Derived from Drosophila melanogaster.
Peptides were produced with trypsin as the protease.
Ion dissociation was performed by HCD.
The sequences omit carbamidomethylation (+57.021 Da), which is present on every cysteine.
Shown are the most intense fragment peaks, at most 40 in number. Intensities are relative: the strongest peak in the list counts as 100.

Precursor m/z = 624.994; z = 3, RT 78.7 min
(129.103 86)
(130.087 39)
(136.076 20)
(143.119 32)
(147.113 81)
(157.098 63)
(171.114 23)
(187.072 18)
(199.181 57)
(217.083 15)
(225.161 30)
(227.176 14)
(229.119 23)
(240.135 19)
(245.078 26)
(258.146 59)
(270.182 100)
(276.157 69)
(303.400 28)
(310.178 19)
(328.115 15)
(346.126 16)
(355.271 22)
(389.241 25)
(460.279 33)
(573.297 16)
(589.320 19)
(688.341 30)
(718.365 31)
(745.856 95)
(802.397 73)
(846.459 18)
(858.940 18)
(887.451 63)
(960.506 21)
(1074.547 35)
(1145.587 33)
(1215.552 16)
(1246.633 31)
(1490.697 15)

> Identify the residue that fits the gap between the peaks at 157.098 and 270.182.
With a residue mass of 113.084, leucine or isoleucine (L/I) matches the gap of 113.084.

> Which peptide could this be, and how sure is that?
VGLIDETANNKEEAIEK
Match probability: 99%

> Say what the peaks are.
270.182 -> b3, 745.856 -> y13^2, 129.103 -> a2, 147.113 -> y1, 802.397 -> y14^2, 276.157 -> y2, 887.451 -> y16^2, 157.098 -> b2, 258.146 -> y2-H2O, 199.181 -> int. LI-CO, 130.087 -> y1-NH3, 1074.547 -> y9, 460.279 -> y4, 1145.587 -> y10, 143.119 -> int. GL-CO, 718.365 -> y6, 1246.633 -> y11, 688.341 -> y12^2, 245.078 -> int. DE, 389.241 -> y3, 171.114 -> int. GL, 229.119 -> int. ID, 960.506 -> y8, 589.320 -> y5, 858.940 -> y15^2, 846.459 -> y7, 573.297 -> y10^2, 346.126 -> int. DET, 217.083 -> int. DE-CO, 328.115 -> int. DET-H2O, 1490.697 -> y13, 227.176 -> int. LI

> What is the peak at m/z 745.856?
The ion y13^2 accounts for m/z 745.856: the last 13 residues (DETANNKEEAIEK), charge 2+.

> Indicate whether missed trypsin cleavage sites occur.
Yes; the enzyme missed 1, after K11.

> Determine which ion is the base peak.
Ion b3 is the peak at m/z 270.182: the first 3 residues (VGL), charge 1+.

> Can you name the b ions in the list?
b2 and b3.